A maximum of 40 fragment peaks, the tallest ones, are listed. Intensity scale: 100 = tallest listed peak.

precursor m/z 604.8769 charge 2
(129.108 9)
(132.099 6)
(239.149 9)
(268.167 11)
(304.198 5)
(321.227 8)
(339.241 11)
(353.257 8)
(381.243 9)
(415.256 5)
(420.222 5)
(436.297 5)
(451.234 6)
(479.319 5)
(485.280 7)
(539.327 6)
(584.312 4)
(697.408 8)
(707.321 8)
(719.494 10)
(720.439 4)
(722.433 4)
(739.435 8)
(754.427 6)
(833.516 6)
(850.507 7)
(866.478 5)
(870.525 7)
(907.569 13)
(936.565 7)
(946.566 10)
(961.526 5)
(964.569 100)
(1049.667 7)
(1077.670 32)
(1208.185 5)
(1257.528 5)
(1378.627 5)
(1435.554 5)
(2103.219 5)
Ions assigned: 964.569 = b10 | 1077.670 = b11 | 907.569 = b9 | 268.167 = internal LPG | 339.241 = b3 | 719.494 = b7 | 946.566 = b10-H2O | 321.227 = b3-H2O | 1049.667 = a11 | 870.525 = y9 | 850.507 = b8 | 539.327 = b11^2 | 833.516 = b8-NH3 | 436.297 = b4
Rank 1: KPLPGIIMGGIL (0.99)
Modified residues: none; Formula: C57H101N13O13S; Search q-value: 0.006; Protein: Transmembrane 9 superfamily member 2 (TM9SF2, Q99805); Protein positions: 519-530; Organism: Homo sapiens; Measured neutral mass: 1207.739 Da

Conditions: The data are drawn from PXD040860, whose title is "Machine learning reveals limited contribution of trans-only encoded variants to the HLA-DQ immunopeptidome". Organism: Homo sapiens. Sample conditions: run type: fraction series; strain: IHW09043; material: HLA-homozygous B lymphoblastoid cells; medium: RPMI with 15% fetal bovine serum and sodium pyruvate; extract: HLA-DQ-bound peptides (SPVL3 antibody affinity eluate); fraction: RP-HPLC fraction 26. The analysis was done without digesting the sample with a protease. For these measurements the instrument was TripleTOF 5600.